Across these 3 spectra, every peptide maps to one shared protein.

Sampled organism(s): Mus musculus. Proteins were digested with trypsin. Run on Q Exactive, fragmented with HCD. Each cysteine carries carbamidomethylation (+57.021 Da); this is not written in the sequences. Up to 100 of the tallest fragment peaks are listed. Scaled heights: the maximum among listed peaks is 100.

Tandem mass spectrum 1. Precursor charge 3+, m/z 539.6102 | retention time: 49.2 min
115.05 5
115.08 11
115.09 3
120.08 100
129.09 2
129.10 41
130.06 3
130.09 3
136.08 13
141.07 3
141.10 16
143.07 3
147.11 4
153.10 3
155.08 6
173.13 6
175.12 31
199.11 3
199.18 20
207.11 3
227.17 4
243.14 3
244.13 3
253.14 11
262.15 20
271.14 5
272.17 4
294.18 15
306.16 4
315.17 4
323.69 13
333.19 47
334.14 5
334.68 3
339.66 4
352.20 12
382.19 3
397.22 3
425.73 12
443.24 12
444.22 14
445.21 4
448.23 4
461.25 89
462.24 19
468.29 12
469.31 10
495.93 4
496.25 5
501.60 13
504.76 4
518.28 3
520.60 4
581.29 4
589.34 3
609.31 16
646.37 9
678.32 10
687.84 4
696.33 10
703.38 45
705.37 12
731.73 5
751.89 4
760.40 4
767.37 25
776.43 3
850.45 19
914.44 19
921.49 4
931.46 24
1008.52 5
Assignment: KGEFFSAFK(gg)QASR 99%
Fragment assignments: imm F = 120.08, y1 = 175.12, y2 = 262.15, b3 = 315.17, y3 = 333.19, int GEF = 334.14, b6-H2O++ = 339.66, y5++ = 352.20, y6++ = 425.73, y4-H2O = 443.24, b4-H2O = 444.22, b4-NH3 = 445.21, y4 = 461.25, b4 = 462.24, y8-NH3++ = 496.25, y8++ = 504.76, b6-H2O = 678.32, b6 = 696.33, y5 = 703.38, b7 = 767.37, y6 = 850.45, b8 = 914.44, y7 = 921.49, y8 = 1008.52

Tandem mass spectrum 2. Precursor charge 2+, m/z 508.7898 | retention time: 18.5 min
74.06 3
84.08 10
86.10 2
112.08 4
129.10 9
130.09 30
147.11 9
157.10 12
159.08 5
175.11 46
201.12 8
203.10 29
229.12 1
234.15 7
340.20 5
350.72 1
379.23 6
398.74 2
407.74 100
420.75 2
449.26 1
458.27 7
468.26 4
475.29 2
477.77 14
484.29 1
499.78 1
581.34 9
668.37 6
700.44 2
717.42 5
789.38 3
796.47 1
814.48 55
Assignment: TTPK(gg)QLSK 99%
Fragment assignments: a1 = 74.06, imm K-NH3 = 84.08, imm L/I = 86.10, y1-H2O = 129.10, y1-NH3 = 130.09, y1 = 147.11, a2 = 175.11, int LS = 201.12, b2 = 203.10, y2 = 234.15, int PK(gg) = 340.20, y6-H2O++ = 398.74, y6++ = 407.74, y7-H2O++ = 449.26, y7++ = 458.27, int PK(gg)Q = 468.26, y4 = 475.29, int K(gg)QL = 484.29, prec-H2O++ = 499.78, int PK(gg)QL = 581.34, int PK(gg)QLS = 668.37, y5 = 717.42, y6-H2O = 796.47, y6 = 814.48

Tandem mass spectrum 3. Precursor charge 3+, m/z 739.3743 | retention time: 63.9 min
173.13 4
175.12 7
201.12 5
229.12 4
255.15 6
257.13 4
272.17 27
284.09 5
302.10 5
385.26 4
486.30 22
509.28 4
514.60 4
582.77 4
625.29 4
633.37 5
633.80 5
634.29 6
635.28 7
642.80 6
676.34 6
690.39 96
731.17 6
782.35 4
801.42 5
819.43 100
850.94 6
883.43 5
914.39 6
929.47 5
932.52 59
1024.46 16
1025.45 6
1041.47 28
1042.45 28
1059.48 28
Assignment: EGDLTHFNQK(gg)LEGFTLPR 99%
Fragment assignments: y1 = 175.12, int DL-CO = 201.12, int DL = 229.12, y2-NH3 = 255.15, y2 = 272.17, b3-H2O = 284.09, b3 = 302.10, y3 = 385.26, y4 = 486.30, y5 = 633.37, b6-H2O = 635.28, b10++ = 642.80, y6 = 690.39, b7-H2O = 782.35, y7-H2O = 801.42, y7 = 819.43, y13++ = 850.94, b8 = 914.39, y8 = 932.52, b9 = 1042.45

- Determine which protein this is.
  Xanthine dehydrogenase/oxidase (Xdh, Q00519).

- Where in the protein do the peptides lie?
  KGEFFSAFKQASR (416-428), TTPKQLSK (471-478), EGDLTHFNQKLEGFTLPR (952-969).

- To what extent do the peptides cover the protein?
  They account for 39 of the protein's 1335 residues (3%).